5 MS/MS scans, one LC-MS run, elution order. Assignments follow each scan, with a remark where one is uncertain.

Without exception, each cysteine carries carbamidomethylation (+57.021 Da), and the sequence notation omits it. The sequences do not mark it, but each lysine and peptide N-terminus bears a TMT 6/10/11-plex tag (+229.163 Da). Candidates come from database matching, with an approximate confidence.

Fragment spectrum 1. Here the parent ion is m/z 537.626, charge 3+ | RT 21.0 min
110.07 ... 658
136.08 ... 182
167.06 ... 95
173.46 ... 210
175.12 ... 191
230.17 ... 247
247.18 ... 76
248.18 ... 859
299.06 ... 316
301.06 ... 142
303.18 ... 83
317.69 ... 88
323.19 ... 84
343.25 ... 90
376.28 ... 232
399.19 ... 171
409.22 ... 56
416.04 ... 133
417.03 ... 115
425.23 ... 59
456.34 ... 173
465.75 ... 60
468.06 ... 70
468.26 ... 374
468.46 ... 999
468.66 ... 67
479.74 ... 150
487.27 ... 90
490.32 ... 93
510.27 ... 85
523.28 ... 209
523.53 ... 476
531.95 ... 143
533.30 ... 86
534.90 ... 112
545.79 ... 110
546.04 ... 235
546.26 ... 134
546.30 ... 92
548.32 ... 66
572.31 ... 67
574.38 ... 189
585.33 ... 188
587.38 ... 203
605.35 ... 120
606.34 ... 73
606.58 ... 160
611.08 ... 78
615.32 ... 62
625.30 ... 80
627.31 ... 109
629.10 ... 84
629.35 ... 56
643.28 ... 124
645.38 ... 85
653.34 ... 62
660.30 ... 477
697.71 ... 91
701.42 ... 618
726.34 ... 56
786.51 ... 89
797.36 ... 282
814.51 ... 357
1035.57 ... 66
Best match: ILMNLHNNEAGR, 99%
Backbone bonds with an ion: 9 of 11
Protein: Protein Wnt-5a (WNT5A, P41221)
Observed mass: 1609.856 Da
Assignments:
110.07 ... 658 (imm. H)
136.08 ... 182 (unknown)
167.06 ... 95 (unknown)
173.46 ... 210 (unknown)
175.12 ... 191 (y1+)
230.17 ... 247 (whole tag)
247.18 ... 76 (unknown)
248.18 ... 859 (unknown)
299.06 ... 316 (unknown)
301.06 ... 142 (unknown)
303.18 ... 83 (y3+)
317.69 ... 88 (unknown)
323.19 ... 84 (unknown)
343.25 ... 90 (b1+)
376.28 ... 232 (unknown)
399.19 ... 171 (y7++)
409.22 ... 56 (unknown)
416.04 ... 133 (unknown)
417.03 ... 115 (unknown)
425.23 ... 59 (unknown)
456.34 ... 173 (b2+)
465.75 ... 60 (unknown)
468.06 ... 70 (unknown)
468.26 ... 374 (unknown)
468.46 ... 999 (unknown)
468.66 ... 67 (unknown)
479.74 ... 150 (unknown)
487.27 ... 90 (unknown)
490.32 ... 93 (unknown)
510.27 ... 85 (unknown)
523.28 ... 209 (unknown)
523.53 ... 476 (unknown)
531.95 ... 143 (p-NH3+++)
533.30 ... 86 (unknown)
534.90 ... 112 (unknown)
545.79 ... 110 (unknown)
546.04 ... 235 (unknown)
546.26 ... 134 (y5+)
546.30 ... 92 (unknown)
548.32 ... 66 (unknown)
572.31 ... 67 (unknown)
574.38 ... 189 (unknown)
585.33 ... 188 (unknown)
587.38 ... 203 (b3+)
605.35 ... 120 (unknown)
606.34 ... 73 (unknown)
606.58 ... 160 (unknown)
611.08 ... 78 (unknown)
615.32 ... 62 (unknown)
625.30 ... 80 (unknown)
627.31 ... 109 (unknown)
629.10 ... 84 (unknown)
629.35 ... 56 (unknown)
643.28 ... 124 (y6-NH3+)
645.38 ... 85 (unknown)
653.34 ... 62 (unknown)
660.30 ... 477 (y6+)
697.71 ... 91 (unknown)
701.42 ... 618 (b4+)
726.34 ... 56 (unknown)
786.51 ... 89 (a5+)
797.36 ... 282 (y7+)
814.51 ... 357 (b5+)
1035.57 ... 66 (unknown)
Likely co-fragmented peptide: HEMPPHIYAITDTAYR [z=4] - y3+ 409.22, y4+ 510.27, y5+ 625.30, b3+ 627.31, y6+ 726.34

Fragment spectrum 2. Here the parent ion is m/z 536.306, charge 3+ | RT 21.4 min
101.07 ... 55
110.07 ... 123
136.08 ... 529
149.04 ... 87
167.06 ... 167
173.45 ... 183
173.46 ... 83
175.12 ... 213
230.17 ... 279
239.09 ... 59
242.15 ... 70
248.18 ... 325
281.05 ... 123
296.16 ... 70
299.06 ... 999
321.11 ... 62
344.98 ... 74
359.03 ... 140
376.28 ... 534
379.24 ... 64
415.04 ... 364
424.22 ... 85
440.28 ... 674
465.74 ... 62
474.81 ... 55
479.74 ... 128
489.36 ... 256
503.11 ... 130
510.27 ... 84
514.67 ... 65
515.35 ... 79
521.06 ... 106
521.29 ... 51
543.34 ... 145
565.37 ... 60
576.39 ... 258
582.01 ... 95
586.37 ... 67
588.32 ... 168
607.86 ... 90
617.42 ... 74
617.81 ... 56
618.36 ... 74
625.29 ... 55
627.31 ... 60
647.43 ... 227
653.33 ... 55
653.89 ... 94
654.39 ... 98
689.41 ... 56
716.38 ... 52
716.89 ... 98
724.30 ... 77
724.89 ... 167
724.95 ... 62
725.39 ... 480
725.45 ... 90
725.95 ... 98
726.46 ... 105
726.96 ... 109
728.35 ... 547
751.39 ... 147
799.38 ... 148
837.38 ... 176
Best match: GYYDAYLKR, 75%
Observed mass: 1605.896 Da
Assignments:
101.07 ... 55 (unknown)
110.07 ... 123 (unknown)
136.08 ... 529 (imm. Y)
149.04 ... 87 (unknown)
167.06 ... 167 (unknown)
173.45 ... 183 (unknown)
173.46 ... 83 (unknown)
175.12 ... 213 (y1+)
230.17 ... 279 (whole tag)
239.09 ... 59 (unknown)
242.15 ... 70 (unknown)
248.18 ... 325 (unknown)
281.05 ... 123 (unknown)
296.16 ... 70 (unknown)
299.06 ... 999 (unknown)
321.11 ... 62 (unknown)
344.98 ... 74 (unknown)
359.03 ... 140 (unknown)
376.28 ... 534 (unknown)
379.24 ... 64 (unknown)
415.04 ... 364 (unknown)
424.22 ... 85 (unknown)
440.28 ... 674 (y5++)
465.74 ... 62 (unknown)
474.81 ... 55 (unknown)
479.74 ... 128 (unknown)
489.36 ... 256 (unknown)
503.11 ... 130 (unknown)
510.27 ... 84 (unknown)
514.67 ... 65 (unknown)
515.35 ... 79 (y2-NH3+)
521.06 ... 106 (unknown)
521.29 ... 51 (unknown)
543.34 ... 145 (unknown)
565.37 ... 60 (unknown)
576.39 ... 258 (unknown)
582.01 ... 95 (unknown)
586.37 ... 67 (unknown)
588.32 ... 168 (unknown)
607.86 ... 90 (unknown)
617.42 ... 74 (unknown)
617.81 ... 56 (unknown)
618.36 ... 74 (unknown)
625.29 ... 55 (unknown)
627.31 ... 60 (unknown)
647.43 ... 227 (unknown)
653.33 ... 55 (unknown)
653.89 ... 94 (unknown)
654.39 ... 98 (unknown)
689.41 ... 56 (unknown)
716.38 ... 52 (unknown)
716.89 ... 98 (b8++)
724.30 ... 77 (unknown)
724.89 ... 167 (unknown)
724.95 ... 62 (unknown)
725.39 ... 480 (unknown)
725.45 ... 90 (unknown)
725.95 ... 98 (unknown)
726.46 ... 105 (unknown)
726.96 ... 109 (unknown)
728.35 ... 547 (b4+)
751.39 ... 147 (unknown)
799.38 ... 148 (b5+)
837.38 ... 176 (unknown)

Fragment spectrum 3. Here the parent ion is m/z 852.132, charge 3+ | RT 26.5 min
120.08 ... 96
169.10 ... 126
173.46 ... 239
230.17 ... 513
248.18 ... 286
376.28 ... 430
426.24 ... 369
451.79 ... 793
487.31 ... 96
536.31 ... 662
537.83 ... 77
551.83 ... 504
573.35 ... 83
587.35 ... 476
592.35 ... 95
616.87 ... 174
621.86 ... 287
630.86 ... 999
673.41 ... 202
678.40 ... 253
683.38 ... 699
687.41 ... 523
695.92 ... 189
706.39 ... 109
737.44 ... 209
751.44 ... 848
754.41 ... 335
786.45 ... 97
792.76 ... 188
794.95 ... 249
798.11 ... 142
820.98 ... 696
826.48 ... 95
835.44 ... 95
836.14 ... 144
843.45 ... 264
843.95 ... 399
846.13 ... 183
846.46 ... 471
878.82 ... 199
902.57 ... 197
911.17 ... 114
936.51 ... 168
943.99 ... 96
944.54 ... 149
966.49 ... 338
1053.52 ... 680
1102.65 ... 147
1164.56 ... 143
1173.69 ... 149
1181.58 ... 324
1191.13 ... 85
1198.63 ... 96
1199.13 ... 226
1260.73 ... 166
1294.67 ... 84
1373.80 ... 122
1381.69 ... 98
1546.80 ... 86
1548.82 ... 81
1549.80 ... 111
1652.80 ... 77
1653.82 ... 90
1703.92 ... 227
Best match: SLKDAEASLQSDPAFCK, 99%
Backbone bonds with an ion: 13 of 16
Protein: Outer dynein arm-docking complex subunit 4 (ODAD4, Q96NG3)
Observed mass: 2553.374 Da
Assignments:
120.08 ... 96 (imm. F)
169.10 ... 126 (int. PA)
173.46 ... 239 (unknown)
230.17 ... 513 (whole tag)
248.18 ... 286 (unknown)
376.28 ... 430 (y1+)
426.24 ... 369 (y5++)
451.79 ... 793 (b4++)
487.31 ... 96 (b5++)
536.31 ... 662 (y2+)
537.83 ... 77 (unknown)
551.83 ... 504 (b6++)
573.35 ... 83 (unknown)
587.35 ... 476 (b7++)
592.35 ... 95 (unknown)
616.87 ... 174 (unknown)
621.86 ... 287 (b8-H2O++)
630.86 ... 999 (b8++)
673.41 ... 202 (unknown)
678.40 ... 253 (b9-H2O++)
683.38 ... 699 (y3+)
687.41 ... 523 (b9++)
695.92 ... 189 (unknown)
706.39 ... 109 (unknown)
737.44 ... 209 (unknown)
751.44 ... 848 (b10++)
754.41 ... 335 (y4+)
786.45 ... 97 (unknown)
792.76 ... 188 (unknown)
794.95 ... 249 (b11++)
798.11 ... 142 (unknown)
820.98 ... 696 (unknown)
826.48 ... 95 (unknown)
835.44 ... 95 (unknown)
836.14 ... 144 (unknown)
843.45 ... 264 (b12-H2O++)
843.95 ... 399 (b12-NH3++)
846.13 ... 183 (p-H2O+++)
846.46 ... 471 (p-NH3+++)
878.82 ... 199 (unknown)
902.57 ... 197 (b4+)
911.17 ... 114 (unknown)
936.51 ... 168 (b14++)
943.99 ... 96 (unknown)
944.54 ... 149 (unknown)
966.49 ... 338 (y6+)
1053.52 ... 680 (y7+)
1102.65 ... 147 (b6+)
1164.56 ... 143 (y8-NH3+)
1173.69 ... 149 (b7+)
1181.58 ... 324 (y8+)
1191.13 ... 85 (unknown)
1198.63 ... 96 (unknown)
1199.13 ... 226 (unknown)
1260.73 ... 166 (b8+)
1294.67 ... 84 (y9+)
1373.80 ... 122 (b9+)
1381.69 ... 98 (y10+)
1546.80 ... 86 (unknown)
1548.82 ... 81 (unknown)
1549.80 ... 111 (unknown)
1652.80 ... 77 (y13+)
1653.82 ... 90 (unknown)
1703.92 ... 227 (b12+)

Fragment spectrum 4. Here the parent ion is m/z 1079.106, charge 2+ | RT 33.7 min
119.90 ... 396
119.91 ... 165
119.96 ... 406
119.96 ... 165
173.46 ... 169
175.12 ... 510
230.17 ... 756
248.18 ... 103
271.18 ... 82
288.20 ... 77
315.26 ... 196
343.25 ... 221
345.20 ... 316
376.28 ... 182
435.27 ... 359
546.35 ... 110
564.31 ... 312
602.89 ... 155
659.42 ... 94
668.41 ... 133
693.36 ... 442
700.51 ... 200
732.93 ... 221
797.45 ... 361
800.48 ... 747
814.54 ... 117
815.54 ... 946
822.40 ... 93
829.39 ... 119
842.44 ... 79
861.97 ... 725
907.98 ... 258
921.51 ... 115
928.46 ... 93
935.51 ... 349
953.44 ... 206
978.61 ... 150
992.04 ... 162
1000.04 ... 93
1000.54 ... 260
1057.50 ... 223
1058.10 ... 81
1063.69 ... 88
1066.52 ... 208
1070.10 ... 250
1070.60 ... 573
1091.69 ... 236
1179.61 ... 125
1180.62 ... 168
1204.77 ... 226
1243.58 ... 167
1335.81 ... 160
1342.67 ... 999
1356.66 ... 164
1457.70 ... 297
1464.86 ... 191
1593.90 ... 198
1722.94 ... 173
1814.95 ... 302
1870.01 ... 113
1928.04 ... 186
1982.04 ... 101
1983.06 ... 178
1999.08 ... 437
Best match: IKDYLLMEEEFIR, 99%
Backbone bonds with an ion: 12 of 12
Protein: 26S proteasome regulatory subunit 4 (PSMC1, P62191)
Observed mass: 2156.197 Da
Assignments:
119.90 ... 396 (unknown)
119.91 ... 165 (unknown)
119.96 ... 406 (unknown)
119.96 ... 165 (unknown)
173.46 ... 169 (unknown)
175.12 ... 510 (y1+)
230.17 ... 756 (whole tag)
248.18 ... 103 (unknown)
271.18 ... 82 (y2-NH3+)
288.20 ... 77 (y2+)
315.26 ... 196 (a1+)
343.25 ... 221 (b1+)
345.20 ... 316 (unknown)
376.28 ... 182 (unknown)
435.27 ... 359 (y3+)
546.35 ... 110 (unknown)
564.31 ... 312 (y4+)
602.89 ... 155 (b6++)
659.42 ... 94 (unknown)
668.41 ... 133 (b7++)
693.36 ... 442 (y5+)
700.51 ... 200 (b2+)
732.93 ... 221 (b8++)
797.45 ... 361 (b9++)
800.48 ... 747 (unknown)
814.54 ... 117 (unknown)
815.54 ... 946 (b3+)
822.40 ... 93 (y6+)
829.39 ... 119 (unknown)
842.44 ... 79 (unknown)
861.97 ... 725 (b10++)
907.98 ... 258 (y12++)
921.51 ... 115 (unknown)
928.46 ... 93 (unknown)
935.51 ... 349 (b11++)
953.44 ... 206 (y7+)
978.61 ... 150 (b4+)
992.04 ... 162 (unknown)
1000.04 ... 93 (unknown)
1000.54 ... 260 (unknown)
1057.50 ... 223 (unknown)
1058.10 ... 81 (unknown)
1063.69 ... 88 (a5+)
1066.52 ... 208 (y8+)
1070.10 ... 250 (p-H2O++)
1070.60 ... 573 (p-NH3++)
1091.69 ... 236 (b5+)
1179.61 ... 125 (y9+)
1180.62 ... 168 (unknown)
1204.77 ... 226 (b6+)
1243.58 ... 167 (unknown)
1335.81 ... 160 (b7+)
1342.67 ... 999 (y10+)
1356.66 ... 164 (unknown)
1457.70 ... 297 (y11+)
1464.86 ... 191 (b8+)
1593.90 ... 198 (b9+)
1722.94 ... 173 (b10+)
1814.95 ... 302 (y12+)
1870.01 ... 113 (b11+)
1928.04 ... 186 (unknown)
1982.04 ... 101 (unknown)
1983.06 ... 178 (unknown)
1999.08 ... 437 (unknown)

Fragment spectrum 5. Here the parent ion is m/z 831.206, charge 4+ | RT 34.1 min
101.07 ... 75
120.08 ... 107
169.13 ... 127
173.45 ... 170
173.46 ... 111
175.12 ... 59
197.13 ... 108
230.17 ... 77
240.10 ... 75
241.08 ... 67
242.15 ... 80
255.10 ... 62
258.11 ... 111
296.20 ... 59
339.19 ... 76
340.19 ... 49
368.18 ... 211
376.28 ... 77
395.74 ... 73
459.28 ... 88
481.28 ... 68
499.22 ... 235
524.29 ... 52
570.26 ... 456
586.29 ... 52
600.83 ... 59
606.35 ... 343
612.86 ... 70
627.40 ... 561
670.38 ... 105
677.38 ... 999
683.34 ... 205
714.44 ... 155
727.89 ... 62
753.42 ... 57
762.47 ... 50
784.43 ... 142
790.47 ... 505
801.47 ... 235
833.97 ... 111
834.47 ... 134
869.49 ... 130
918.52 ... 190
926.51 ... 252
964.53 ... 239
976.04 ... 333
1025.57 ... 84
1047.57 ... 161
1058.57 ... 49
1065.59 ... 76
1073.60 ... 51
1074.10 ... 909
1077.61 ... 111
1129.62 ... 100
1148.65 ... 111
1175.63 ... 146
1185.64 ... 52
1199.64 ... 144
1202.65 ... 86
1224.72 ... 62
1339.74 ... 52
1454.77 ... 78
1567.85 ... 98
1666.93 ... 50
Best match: ASAFALQEQPVVNAVIDDTTKEVVYR, 99%
Backbone bonds with an ion: 17 of 25
Protein: Dihydrolipoyllysine-residue succinyltransferase component of 2-oxoglutarate dehydrogenase complex, mitochondrial (DLST, P36957)
Observed mass: 3320.795 Da
Assignments:
101.07 ... 75 (imm. Q)
120.08 ... 107 (imm. F)
169.13 ... 127 (int. PV-CO)
173.45 ... 170 (unknown)
173.46 ... 111 (unknown)
175.12 ... 59 (y1+)
197.13 ... 108 (int. PV)
230.17 ... 77 (whole tag)
240.10 ... 75 (int. QE-H2O)
241.08 ... 67 (unknown)
242.15 ... 80 (int. LQ)
255.10 ... 62 (unknown)
258.11 ... 111 (int. QE)
296.20 ... 59 (int. PVV)
339.19 ... 76 (unknown)
340.19 ... 49 (unknown)
368.18 ... 211 (unknown)
376.28 ... 77 (unknown)
395.74 ... 73 (unknown)
459.28 ... 88 (b3+)
481.28 ... 68 (int. PVVNA)
499.22 ... 235 (unknown)
524.29 ... 52 (unknown)
570.26 ... 456 (unknown)
586.29 ... 52 (unknown)
600.83 ... 59 (unknown)
606.35 ... 343 (b4+)
612.86 ... 70 (y8++)
627.40 ... 561 (unknown)
670.38 ... 105 (y9++)
677.38 ... 999 (b5+)
683.34 ... 205 (unknown)
714.44 ... 155 (unknown)
727.89 ... 62 (y10++)
753.42 ... 57 (unknown)
762.47 ... 50 (a6+)
784.43 ... 142 (y11++)
790.47 ... 505 (b6+)
801.47 ... 235 (unknown)
833.97 ... 111 (y12++)
834.47 ... 134 (y12++ M+1)
869.49 ... 130 (y13++)
918.52 ... 190 (b7+)
926.51 ... 252 (y14++)
964.53 ... 239 (unknown)
976.04 ... 333 (y15++)
1025.57 ... 84 (y16++)
1047.57 ... 161 (b8+)
1058.57 ... 49 (unknown)
1065.59 ... 76 (y17-NH3++)
1073.60 ... 51 (unknown)
1074.10 ... 909 (y17++)
1077.61 ... 111 (unknown)
1129.62 ... 100 (y18-NH3++)
1148.65 ... 111 (unknown)
1175.63 ... 146 (b9+)
1185.64 ... 52 (unknown)
1199.64 ... 144 (unknown)
1202.65 ... 86 (y19++)
1224.72 ... 62 (y8+)
1339.74 ... 52 (y9+)
1454.77 ... 78 (y10+)
1567.85 ... 98 (y11+)
1666.93 ... 50 (y12+)

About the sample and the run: The sample was taken from Homo sapiens. Conditions of this sample: material: sperm from semen; clinical group: normal. Digestion of the proteins employed trypsin. Peptides were fragmented with HCD and the spectra were recorded on Orbitrap Fusion.